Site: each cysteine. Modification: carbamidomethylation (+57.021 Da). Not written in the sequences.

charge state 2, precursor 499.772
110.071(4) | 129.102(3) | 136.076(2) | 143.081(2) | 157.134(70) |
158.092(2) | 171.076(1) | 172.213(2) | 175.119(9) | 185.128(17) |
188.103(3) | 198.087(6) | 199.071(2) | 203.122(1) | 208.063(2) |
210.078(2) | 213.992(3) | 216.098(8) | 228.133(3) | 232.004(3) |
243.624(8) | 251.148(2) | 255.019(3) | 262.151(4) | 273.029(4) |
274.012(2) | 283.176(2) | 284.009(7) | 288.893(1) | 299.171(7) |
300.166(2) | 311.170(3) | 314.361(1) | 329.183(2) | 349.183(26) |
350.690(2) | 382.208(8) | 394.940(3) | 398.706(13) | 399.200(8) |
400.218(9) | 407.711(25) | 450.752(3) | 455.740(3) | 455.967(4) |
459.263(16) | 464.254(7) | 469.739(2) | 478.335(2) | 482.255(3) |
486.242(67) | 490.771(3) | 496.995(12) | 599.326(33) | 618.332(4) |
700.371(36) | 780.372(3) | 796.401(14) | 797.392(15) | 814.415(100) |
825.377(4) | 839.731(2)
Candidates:
1) AINTLHSSR - 0.99
Modifications: none | Elemental formula: C41H71N15O14 | Theoretical neutral mass: 997.5305 Da | Matched intensity: 84% | Bond coverage: 8 of 8 | Species: Homo sapiens
Matched peaks:
110.071(4) H immonium | 129.102(3) unassigned | 136.076(2) unassigned | 143.081(2) unassigned | 157.134(70) a2 |
158.092(2) y1-NH3 | 171.076(1) unassigned | 172.213(2) unassigned | 175.119(9) y1 | 185.128(17) b2 |
188.103(3) internal NT-CO | 198.087(6) internal NT-H2O | 199.071(2) unassigned | 203.122(1) unassigned | 208.063(2) unassigned |
210.078(2) unassigned | 213.992(3) unassigned | 216.098(8) internal NT | 228.133(3) internal IN | 232.004(3) unassigned |
243.624(8) y4++ | 251.148(2) internal LH | 255.019(3) unassigned | 262.151(4) y2 | 273.029(4) unassigned |
274.012(2) unassigned | 283.176(2) unassigned | 284.009(7) unassigned | 288.893(1) unassigned | 299.171(7) b3 |
300.166(2) y5++ | 311.170(3) internal INT-H2O | 314.361(1) unassigned | 329.183(2) internal INT | 349.183(26) y3 |
350.690(2) y6++ | 382.208(8) b4-H2O | 394.940(3) unassigned | 398.706(13) y7-H2O++ | 399.200(8) y7-NH3++ |
400.218(9) b4 | 407.711(25) y7++ | 450.752(3) unassigned | 455.740(3) y8-NH3++ | 455.967(4) unassigned |
459.263(16) unassigned | 464.254(7) y8++ | 469.739(2) unassigned | 478.335(2) unassigned | 482.255(3) unassigned |
486.242(67) y4 | 490.771(3) p-H2O++ | 496.995(12) unassigned | 599.326(33) y5 | 618.332(4) unassigned |
700.371(36) y6 | 780.372(3) unassigned | 796.401(14) y7-H2O | 797.392(15) y7-NH3 | 814.415(100) y7 |
825.377(4) unassigned | 839.731(2) unassigned

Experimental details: The origin of the sample is Homo sapiens. Spectra were acquired by HCD fragmentation.